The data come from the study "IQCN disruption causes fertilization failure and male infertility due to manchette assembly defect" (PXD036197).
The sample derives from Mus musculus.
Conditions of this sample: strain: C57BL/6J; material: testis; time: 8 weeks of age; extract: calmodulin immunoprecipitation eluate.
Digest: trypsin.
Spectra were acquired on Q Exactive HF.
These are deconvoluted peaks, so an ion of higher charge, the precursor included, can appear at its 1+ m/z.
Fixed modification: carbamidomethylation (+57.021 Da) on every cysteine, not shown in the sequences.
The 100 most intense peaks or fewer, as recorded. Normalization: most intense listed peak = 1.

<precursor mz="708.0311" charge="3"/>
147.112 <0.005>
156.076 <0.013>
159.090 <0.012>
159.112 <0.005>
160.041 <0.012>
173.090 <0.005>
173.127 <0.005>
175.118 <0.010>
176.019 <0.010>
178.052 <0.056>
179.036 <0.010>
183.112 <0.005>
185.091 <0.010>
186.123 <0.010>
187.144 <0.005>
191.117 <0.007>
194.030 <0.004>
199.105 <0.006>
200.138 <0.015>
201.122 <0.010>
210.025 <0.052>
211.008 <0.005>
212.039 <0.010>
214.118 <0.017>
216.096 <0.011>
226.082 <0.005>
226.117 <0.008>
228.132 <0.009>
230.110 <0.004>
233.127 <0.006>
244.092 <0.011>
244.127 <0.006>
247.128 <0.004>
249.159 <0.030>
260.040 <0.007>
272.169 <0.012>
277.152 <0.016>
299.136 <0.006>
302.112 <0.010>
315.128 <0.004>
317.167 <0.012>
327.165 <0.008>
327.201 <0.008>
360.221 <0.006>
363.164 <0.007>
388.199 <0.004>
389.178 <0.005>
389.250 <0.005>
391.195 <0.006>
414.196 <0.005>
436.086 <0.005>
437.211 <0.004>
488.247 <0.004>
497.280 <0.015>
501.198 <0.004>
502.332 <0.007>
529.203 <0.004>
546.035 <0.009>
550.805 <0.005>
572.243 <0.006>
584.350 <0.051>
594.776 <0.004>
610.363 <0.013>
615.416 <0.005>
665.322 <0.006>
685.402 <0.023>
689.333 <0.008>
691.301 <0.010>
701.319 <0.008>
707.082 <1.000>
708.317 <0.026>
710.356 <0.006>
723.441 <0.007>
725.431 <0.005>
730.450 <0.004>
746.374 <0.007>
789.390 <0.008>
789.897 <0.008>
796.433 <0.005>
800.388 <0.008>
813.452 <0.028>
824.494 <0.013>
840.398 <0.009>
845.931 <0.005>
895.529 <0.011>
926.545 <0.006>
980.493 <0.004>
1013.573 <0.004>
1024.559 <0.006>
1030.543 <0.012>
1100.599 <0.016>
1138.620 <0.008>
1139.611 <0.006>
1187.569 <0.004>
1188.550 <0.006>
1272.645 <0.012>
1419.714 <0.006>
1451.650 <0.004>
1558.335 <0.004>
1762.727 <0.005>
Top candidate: AATTSLSAFGDSSIQTPSKPR
Estimated confidence: high
Modifications: none | Molecular formula: C90H148N26O33 | Precursor error: +0.6 ppm | Bonds covered: 13 of 20 | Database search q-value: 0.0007 | Order not shown by the fragments: A1-T3, T4-S5, S7-A8, G10-D11, P17-K19
Explained peaks: 175.118 is y1, 226.117 is b3-H2O, 244.127 is b3, 272.169 is y2, 327.165 is b4-H2O, 363.164 is internal SAFG, 414.196 is b5-H2O, 550.805 is y10 2+, 584.350 is y5, 685.402 is y6, 710.356 is y13 2+, 789.390 is y15 2+, 789.897 is y15 2+ iso1, 796.433 is y7-NH3, 813.452 is y7, 845.931 is y16 2+, 926.545 is y8, 1013.573 is y9, 1100.599 is y10, 1272.645 is y12, 1419.714 is y13